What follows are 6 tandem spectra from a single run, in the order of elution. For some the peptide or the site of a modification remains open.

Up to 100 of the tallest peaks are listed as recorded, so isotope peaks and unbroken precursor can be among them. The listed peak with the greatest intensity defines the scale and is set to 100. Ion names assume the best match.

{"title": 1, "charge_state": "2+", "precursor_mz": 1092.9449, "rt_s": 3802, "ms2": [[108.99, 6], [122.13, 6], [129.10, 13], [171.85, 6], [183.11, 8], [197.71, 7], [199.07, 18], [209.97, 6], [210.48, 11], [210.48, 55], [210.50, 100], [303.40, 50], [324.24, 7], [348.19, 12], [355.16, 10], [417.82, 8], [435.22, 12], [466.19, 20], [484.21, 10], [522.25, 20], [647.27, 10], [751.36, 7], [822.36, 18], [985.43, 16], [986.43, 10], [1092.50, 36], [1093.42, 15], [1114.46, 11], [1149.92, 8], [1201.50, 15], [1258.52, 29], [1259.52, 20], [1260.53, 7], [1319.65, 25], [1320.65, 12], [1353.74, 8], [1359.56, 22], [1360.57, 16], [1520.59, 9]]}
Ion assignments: 129.10 y1-H2O; 348.19 y4; 355.16 b4-H2O; 435.22 y5; 484.21 b5-H2O; 522.25 y6; 647.27 b6-H2O; 822.36 y9; 985.43 y10; 986.43 y10 13C; 1114.46 y11; 1201.50 y12; 1258.52 y13; 1259.52 y13 13C; 1260.53 y13 13C2; 1359.56 y14; 1360.57 y14 13C
Potential peptides:
#1 EVGSEYC[Carbamidomethyl]TGSEYDNASSSGGK via the M+1 peak | 90%

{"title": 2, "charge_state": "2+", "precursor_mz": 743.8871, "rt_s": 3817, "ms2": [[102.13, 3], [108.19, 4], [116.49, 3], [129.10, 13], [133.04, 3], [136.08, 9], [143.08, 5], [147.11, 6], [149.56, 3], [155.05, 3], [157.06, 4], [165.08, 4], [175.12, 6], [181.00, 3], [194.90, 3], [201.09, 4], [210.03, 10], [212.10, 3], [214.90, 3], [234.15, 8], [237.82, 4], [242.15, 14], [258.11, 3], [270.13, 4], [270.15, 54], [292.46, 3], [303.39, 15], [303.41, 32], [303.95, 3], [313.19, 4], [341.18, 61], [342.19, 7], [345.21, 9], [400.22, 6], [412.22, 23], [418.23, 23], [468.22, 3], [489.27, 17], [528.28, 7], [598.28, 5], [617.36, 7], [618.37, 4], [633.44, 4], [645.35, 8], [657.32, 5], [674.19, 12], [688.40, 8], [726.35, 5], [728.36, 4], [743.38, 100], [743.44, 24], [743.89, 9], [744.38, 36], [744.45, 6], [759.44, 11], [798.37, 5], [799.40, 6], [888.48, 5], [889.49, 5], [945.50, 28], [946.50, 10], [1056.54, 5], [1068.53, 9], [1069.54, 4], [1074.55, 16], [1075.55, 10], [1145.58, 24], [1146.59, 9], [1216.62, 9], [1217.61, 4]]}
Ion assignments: none
Potential peptides: no reliable match

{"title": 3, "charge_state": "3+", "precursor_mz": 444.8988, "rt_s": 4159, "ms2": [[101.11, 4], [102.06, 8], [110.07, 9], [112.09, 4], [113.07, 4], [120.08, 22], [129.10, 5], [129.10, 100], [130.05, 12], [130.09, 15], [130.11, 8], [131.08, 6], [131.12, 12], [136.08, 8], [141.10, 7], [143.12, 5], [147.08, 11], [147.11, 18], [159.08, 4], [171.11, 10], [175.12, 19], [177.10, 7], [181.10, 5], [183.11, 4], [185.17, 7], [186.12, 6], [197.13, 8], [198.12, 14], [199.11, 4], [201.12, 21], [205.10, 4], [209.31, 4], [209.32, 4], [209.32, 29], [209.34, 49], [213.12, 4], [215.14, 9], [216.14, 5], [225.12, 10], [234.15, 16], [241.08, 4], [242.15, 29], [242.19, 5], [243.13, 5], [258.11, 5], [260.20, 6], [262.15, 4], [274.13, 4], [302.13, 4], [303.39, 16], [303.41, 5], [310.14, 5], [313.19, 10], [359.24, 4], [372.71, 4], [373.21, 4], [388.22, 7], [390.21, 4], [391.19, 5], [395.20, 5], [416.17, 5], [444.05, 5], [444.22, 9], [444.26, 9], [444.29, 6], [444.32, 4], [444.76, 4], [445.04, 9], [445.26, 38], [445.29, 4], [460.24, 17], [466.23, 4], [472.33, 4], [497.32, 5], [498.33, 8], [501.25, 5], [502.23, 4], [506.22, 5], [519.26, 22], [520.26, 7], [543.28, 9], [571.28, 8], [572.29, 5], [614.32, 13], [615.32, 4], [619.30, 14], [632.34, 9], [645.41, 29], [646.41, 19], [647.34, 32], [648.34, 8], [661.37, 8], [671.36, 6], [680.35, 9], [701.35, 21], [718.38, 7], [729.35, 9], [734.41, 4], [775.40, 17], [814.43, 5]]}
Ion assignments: 101.11 a1; 102.06 immonium E; 120.08 immonium F; 129.10 y1-H2O; 130.09 y1-NH3; 130.11 y1-H2O 13C; 147.11 y1; 186.12 b2; 216.14 y2-H2O; 234.15 y2; 310.14 internal-T[Dehydrated]PE; 390.21 b4; 460.24 y4; 501.25 b5-H2O; 502.23 b5-NH3; 519.26 b5; 520.26 b5 13C; 543.28 y5; 614.32 y6; 615.32 y6 13C; 632.34 b6; 701.35 y7; 814.43 y8
Potential peptides:
#1 KGFGELSAT[Dehydrated]PESK | 85%
#2 other | 15%

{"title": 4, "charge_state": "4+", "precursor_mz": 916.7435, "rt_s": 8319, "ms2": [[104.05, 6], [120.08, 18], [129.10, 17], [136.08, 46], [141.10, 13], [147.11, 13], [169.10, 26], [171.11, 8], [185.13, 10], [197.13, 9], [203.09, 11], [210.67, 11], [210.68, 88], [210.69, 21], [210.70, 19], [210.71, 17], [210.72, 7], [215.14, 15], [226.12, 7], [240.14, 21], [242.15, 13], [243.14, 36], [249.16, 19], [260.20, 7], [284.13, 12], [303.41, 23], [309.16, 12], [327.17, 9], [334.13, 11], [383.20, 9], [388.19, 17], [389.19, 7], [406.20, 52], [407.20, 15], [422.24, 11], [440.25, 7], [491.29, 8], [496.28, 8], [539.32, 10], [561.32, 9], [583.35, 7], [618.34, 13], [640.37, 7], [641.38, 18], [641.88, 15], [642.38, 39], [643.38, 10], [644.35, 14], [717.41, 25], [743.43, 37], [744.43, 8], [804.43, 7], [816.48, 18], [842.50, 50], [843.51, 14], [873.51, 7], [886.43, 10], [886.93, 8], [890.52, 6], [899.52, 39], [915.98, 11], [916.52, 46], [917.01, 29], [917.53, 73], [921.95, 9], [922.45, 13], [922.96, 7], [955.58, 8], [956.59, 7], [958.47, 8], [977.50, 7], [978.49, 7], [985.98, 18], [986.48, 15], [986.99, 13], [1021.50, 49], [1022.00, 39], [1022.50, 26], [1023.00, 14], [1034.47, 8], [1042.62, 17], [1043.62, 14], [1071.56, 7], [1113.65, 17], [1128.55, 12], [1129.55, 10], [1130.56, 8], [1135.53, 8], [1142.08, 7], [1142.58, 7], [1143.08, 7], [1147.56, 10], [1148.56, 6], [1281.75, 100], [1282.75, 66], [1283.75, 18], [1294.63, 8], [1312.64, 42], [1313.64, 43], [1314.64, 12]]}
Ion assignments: 104.05 immonium M; 129.10 y1-H2O; 136.08 immonium Y; 147.11 y1; 203.09 b2; 240.14 internal-PAA; 242.15 internal-GAI; 260.20 y2; 284.13 internal-PAD; 327.17 internal-PAAS; 334.13 b3; 383.20 internal-PADV; 440.25 internal-PAASL; 496.28 internal-PADVI; 539.32 internal-PAASLV; 641.38 y13^2+; 641.88 y13^2+ 13C; 642.38 y6; 643.38 y6 13C; 743.43 y7; 744.43 y7 13C; 842.50 y8; 843.51 y8 13C; 886.43 b16^2+; 886.93 b16^2+ 13C; 921.95 b17^2+; 922.45 b17^2+ 13C; 955.58 y9; 985.98 b19^2+; 986.48 b19^2+ 13C; 986.99 b19^2+ 13C2; 1021.50 b20^2+; 1022.00 b20^2+ 13C; 1022.50 b20^2+ 13C2; 1023.00 b20^2+ 13C3; 1042.62 y10; 1043.62 y10 13C; 1113.65 y11; 1142.08 b23^2+; 1142.58 b23^2+ 13C; 1143.08 b23^2+ 13C2; 1281.75 y13; 1282.75 y13 13C; 1283.75 y13 13C2
Potential peptides:
#1 AMMADKDGYNHPLTLLAAGAIAGVPAASLVTPADVIK via the M+1 peak | 90%

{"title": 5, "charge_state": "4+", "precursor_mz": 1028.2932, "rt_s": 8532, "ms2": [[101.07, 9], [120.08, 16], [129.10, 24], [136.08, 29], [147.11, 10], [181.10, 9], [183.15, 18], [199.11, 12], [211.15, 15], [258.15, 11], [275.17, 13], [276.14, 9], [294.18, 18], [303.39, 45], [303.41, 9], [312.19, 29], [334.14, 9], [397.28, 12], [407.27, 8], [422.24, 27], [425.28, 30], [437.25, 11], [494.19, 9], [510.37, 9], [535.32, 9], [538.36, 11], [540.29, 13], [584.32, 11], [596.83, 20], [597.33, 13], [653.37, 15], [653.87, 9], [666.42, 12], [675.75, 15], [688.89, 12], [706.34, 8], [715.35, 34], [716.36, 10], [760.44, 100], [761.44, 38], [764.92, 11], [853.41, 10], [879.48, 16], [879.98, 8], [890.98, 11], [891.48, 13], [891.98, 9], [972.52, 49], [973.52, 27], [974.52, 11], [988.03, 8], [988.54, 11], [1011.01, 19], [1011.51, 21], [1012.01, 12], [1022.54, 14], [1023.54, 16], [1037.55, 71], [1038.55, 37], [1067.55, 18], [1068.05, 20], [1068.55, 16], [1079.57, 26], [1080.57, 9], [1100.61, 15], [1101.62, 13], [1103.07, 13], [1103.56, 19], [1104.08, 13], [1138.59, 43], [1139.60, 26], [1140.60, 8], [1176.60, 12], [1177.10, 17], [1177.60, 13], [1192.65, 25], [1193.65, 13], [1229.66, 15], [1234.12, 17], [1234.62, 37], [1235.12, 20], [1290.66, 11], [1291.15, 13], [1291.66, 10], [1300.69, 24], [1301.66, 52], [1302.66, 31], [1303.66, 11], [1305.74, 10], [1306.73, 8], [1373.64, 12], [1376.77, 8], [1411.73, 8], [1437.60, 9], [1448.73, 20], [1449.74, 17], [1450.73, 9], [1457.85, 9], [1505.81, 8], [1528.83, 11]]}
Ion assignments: 101.07 immonium Q; 120.08 immonium F; 129.10 y1-H2O; 136.08 immonium Y; 147.11 y1; 181.10 internal-PT-H2O; 183.15 a2; 199.11 internal-PT; 211.15 b2; 258.15 y2-NH3; 275.17 y2; 276.14 internal-FQ; 294.18 b3-H2O; 312.19 b3; 334.14 internal-DFA; 397.28 a4; 407.27 b4-H2O; 422.24 y3; 425.28 b4; 494.19 internal-NSYE; 510.37 a5; 535.32 y4; 538.36 b5; 666.42 b6; 760.44 y6; 761.44 y6 13C; 764.92 b13^2+; 972.52 y8; 973.52 y8 13C; 974.52 y8 13C2; 988.03 b17^2+; 1011.01 y17^2+; 1011.51 y17^2+ 13C; 1012.01 y17^2+ 13C2; 1023.54 precursor-NH3^4+; 1067.55 y18^2+; 1068.05 y18^2+ 13C; 1068.55 y18^2+ 13C2; 1100.61 y9; 1101.62 y9 13C; 1103.07 y19^2+; 1103.56 y19^2+ 13C; 1176.60 y20^2+; 1177.10 y20^2+ 13C; 1177.60 y20^2+ 13C2; 1229.66 y10; 1234.12 y21^2+; 1234.62 y21^2+ 13C; 1235.12 y21^2+ 13C2; 1290.66 y22^2+; 1291.15 y22^2+ 13C; 1291.66 y22^2+ 13C2; 1300.69 y11; 1411.73 y12-NH3; 1528.83 b13
Potential peptides:
#1 LPTLLQNTKLDQYLDFAINSYEVQAEKPDPQIFQK via the M+2 peak | 99%

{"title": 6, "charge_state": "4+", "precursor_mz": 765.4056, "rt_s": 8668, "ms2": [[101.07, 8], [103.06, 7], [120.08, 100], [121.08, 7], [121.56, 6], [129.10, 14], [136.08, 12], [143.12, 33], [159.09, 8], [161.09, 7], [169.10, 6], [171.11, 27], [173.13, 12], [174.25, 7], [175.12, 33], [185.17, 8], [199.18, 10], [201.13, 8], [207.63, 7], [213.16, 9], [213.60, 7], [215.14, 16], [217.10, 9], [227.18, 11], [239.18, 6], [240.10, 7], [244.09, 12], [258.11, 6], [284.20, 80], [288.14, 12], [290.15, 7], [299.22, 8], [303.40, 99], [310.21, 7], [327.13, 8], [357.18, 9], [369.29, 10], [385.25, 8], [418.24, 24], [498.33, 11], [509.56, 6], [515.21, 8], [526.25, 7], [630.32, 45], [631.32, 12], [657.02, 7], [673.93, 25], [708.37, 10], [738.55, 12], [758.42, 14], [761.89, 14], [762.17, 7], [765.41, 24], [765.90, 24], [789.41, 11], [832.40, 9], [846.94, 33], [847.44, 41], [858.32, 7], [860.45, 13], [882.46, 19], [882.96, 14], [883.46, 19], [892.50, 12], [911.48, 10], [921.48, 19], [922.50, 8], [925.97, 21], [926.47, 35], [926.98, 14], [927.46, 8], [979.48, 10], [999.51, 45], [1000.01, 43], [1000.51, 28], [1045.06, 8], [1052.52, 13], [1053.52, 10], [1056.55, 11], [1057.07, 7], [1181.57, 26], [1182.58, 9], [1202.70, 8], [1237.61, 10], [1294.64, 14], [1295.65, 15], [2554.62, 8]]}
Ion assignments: 120.08 immonium F; 121.08 immonium F 13C; 136.08 immonium Y; 143.12 a2; 171.11 b2; 175.12 y1; 199.18 internal-LI-CO; 215.14 internal-LT; 227.18 internal-LI; 284.20 b3; 290.15 y2; 357.18 internal-AGLD; 418.24 y3; 498.33 b5; 630.32 y5; 631.32 y5 13C; 758.42 y6; 761.89 y12^2+; 846.94 y14^2+; 847.44 y14^2+ 13C; 882.46 y15^2+; 882.96 y15^2+ 13C; 883.46 y15^2+ 13C2; 921.48 y7; 925.97 y16^2+; 926.47 y16^2+ 13C; 926.98 y16^2+ 13C2; 999.51 y17^2+; 1000.01 y17^2+ 13C; 1000.51 y17^2+ 13C2; 1052.52 y8; 1053.52 y8 13C; 1181.57 y9; 1182.58 y9 13C; 1294.64 y10; 1295.65 y10 13C
Potential peptides:
#1 GLILTSSSSTIFSAGLDILEMYKPDKDR via the M+1 peak | 99%

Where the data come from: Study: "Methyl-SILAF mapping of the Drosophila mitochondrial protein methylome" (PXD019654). Sample species: Drosophila melanogaster. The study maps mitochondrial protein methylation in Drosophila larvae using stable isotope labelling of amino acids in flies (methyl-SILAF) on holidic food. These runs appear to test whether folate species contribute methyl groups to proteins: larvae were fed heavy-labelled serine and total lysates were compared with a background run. Proteolysis was carried out with trypsin. Method used for fragmentation: HCD.